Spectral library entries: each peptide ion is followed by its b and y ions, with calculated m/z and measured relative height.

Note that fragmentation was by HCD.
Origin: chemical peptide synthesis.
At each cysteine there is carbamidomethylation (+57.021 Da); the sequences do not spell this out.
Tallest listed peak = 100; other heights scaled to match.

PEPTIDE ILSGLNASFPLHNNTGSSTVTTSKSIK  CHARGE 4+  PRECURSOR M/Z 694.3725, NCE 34
147.113 27 y1
159.113 3 y4^3+
227.175 98 b2
260.197 8 y2
314.207 15 b3
332.205 5 y6^2+
347.229 29 y3
371.229 20 b4
382.729 18 y7^2+
432.263 7 y8^2+
475.324 11 y4
482.787 5 y9^2+
484.313 6 b5
526.303 6 y10^2+
554.620 3 y16^3+
562.356 28 y5
592.315 2 y17^3+
598.330 6 y12^2+
624.666 7 y18^3+
663.404 34 y6
702.699 3 y20^3+
762.897 3 y15^2+
764.451 100 y7
831.426 33 y16^2+
863.520 29 y8
887.968 6 y17^2+
936.495 66 y18^2+
964.567 15 y9
1010.029 23 y19^2+
1051.599 11 y10
1053.545 33 y20^2+
1089.063 20 y21^2+
1146.085 15 y22^2+
1195.653 15 y12
1296.701 7 y13
1410.743 6 y14
1524.786 7 y15

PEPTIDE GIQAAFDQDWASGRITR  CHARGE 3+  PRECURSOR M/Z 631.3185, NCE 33
171.113 44 b2
175.119 40 y1
276.167 6 y2
299.171 34 b3
370.208 8 b4
389.251 6 y3
473.764 63 y8^2+
531.278 5 y9^2+
595.307 77 y10^2+
652.821 49 y11^2+
703.341 19 b7
726.355 93 y12^2+
761.873 96 y13^2+
797.392 100 y14^2+
861.421 8 y15^2+

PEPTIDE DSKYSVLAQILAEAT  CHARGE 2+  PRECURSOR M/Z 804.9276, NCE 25
120.066 27 y1
191.103 52 y2
203.066 2 b2
320.145 26 y3
331.161 13 b3
391.182 24 y4
432.727 7 b8^2+
494.225 18 b4
496.756 47 b9^2+
504.266 28 y5
553.298 100 b10^2+
581.257 13 b5
609.840 63 b11^2+
617.350 21 y6
645.359 58 b12^2+
680.325 51 b6
709.880 46 b13^2+
745.398 44 b14^2+
745.409 44 y7
793.409 51 b7
816.446 11 y8
864.446 45 b8
929.530 8 y9
992.505 69 b9
1105.589 77 b10
1218.673 45 b11
1278.694 3 y12
1289.710 30 b12
1418.753 18 b13